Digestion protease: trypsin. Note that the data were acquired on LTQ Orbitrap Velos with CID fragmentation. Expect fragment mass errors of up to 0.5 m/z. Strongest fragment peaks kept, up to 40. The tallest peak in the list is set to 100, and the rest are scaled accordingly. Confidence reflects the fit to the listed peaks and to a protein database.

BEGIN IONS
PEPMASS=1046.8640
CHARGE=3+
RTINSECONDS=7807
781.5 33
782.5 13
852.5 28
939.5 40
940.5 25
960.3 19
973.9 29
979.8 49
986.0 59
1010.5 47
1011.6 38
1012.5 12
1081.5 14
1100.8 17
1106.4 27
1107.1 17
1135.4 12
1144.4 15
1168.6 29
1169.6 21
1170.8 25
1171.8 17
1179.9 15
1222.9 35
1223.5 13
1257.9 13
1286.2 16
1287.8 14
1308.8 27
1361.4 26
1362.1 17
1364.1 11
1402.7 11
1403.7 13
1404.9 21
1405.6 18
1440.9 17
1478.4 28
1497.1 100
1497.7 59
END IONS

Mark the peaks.
- 781.5: y7
- 852.5: y8
- 939.5: y9
- 1010.5: y10
- 1081.5: y11
- 1168.6: y12
- 1402.7: y14
- 960.3: y18²⁺
- 1106.4: y20²⁺
- 1257.9: y23²⁺
- 986.0: b17²⁺
- 1100.8: b20²⁺
- 1144.4: b21²⁺
- 1179.9: b22²⁺
- 1287.8: b24²⁺
- 1361.4: b25²⁺
- 1404.9: b26²⁺
- 1497.1: b28²⁺
- 782.5: y7+i
- 940.5: y9+i
- 1011.6: y10+i
- 1169.6: y12+i

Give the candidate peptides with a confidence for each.
- IAPLETATMYEFKLQSFSAASASEFSALK 99%